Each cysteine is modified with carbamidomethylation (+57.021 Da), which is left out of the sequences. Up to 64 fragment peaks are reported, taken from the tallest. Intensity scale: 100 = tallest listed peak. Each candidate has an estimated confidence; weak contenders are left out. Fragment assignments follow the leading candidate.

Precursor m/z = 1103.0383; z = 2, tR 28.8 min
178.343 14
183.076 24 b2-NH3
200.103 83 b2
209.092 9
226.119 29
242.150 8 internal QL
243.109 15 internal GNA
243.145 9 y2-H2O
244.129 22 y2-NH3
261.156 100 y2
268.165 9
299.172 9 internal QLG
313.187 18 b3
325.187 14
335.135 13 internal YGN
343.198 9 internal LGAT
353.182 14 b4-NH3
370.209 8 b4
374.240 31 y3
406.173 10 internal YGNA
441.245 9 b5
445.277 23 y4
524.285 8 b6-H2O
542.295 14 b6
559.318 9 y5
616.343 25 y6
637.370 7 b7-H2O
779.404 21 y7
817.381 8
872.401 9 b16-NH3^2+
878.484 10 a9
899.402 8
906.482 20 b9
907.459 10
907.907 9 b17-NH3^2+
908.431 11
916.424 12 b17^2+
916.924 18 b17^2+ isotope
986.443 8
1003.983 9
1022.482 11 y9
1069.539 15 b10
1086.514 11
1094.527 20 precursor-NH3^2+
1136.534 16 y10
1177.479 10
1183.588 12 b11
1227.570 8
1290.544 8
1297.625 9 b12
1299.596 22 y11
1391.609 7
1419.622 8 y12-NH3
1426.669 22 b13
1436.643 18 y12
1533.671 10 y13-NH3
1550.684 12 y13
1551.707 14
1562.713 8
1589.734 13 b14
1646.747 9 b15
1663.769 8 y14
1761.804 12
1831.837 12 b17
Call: AQLGATLNHYNNEYGNAINK
Probability correct: 99%
Alternatives: none
PTMs: none
Theoretical neutral mass: 2204.0610 Da
Precursor mass error: +0.5 ppm
Intensity explained: 79%
Bond coverage: 17 of 19
Measured neutral mass: 2204.062 Da
Residues whose order the peaks leave open: A1-Q2, N19-K20

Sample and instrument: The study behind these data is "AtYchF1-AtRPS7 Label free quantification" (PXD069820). The biological material was derived from Arabidopsis thaliana. The sample: material: whole seedlings; time: 11 days old. The proteins were cleaved with trypsin. The instrument was Orbitrap Fusion Lumos, and the fragmentation method was HCD.